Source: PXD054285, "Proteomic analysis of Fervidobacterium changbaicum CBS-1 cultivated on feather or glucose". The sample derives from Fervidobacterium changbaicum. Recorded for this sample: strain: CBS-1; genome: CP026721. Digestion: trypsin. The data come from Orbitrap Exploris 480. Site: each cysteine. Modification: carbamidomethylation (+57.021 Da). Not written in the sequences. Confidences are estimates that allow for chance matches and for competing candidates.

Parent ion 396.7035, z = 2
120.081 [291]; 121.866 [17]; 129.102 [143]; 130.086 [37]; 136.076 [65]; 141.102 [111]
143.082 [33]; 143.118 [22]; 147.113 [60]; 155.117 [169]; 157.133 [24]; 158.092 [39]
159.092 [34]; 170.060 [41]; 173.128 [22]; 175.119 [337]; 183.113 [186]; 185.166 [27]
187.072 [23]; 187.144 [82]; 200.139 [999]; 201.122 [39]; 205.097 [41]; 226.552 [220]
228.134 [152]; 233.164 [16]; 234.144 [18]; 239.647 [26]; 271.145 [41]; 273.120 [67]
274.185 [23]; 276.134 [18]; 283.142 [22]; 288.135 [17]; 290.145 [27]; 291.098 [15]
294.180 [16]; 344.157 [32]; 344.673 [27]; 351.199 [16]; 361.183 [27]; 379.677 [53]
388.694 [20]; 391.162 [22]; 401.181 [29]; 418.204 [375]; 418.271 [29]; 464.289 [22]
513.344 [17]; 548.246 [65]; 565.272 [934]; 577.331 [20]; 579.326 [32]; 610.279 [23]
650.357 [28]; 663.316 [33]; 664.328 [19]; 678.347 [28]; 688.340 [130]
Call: NIFGADR (confidence 99%)
PTMs: none
Monoisotopic mass: 791.3926 Da
Error: -0.2 ppm
Bond coverage: 5 of 6
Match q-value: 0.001
From protein: ABC transporter permease (CBS1_06685, A0ABX5QSN2)
Residues: 345-351
Organism: Fervidobacterium changbaicum
Observed mass: 791.392 Da
Peptide ends: one end was not made by the enzyme
Peak labels:
m/z 120.081: imm(F)
m/z 158.092: y1-NH3
m/z 175.119: y1
m/z 187.072: int. AD
m/z 200.139: a2
m/z 205.097: int. FG
m/z 228.134: b2
m/z 273.120: y2-NH3
m/z 276.134: int. FGA
m/z 283.142: y5^2+
m/z 290.145: y2
m/z 344.157: y3-NH3
m/z 361.183: y3
m/z 391.162: int. FGAD
m/z 401.181: y4-NH3
m/z 418.204: y4
m/z 548.246: y5-NH3
m/z 565.272: y5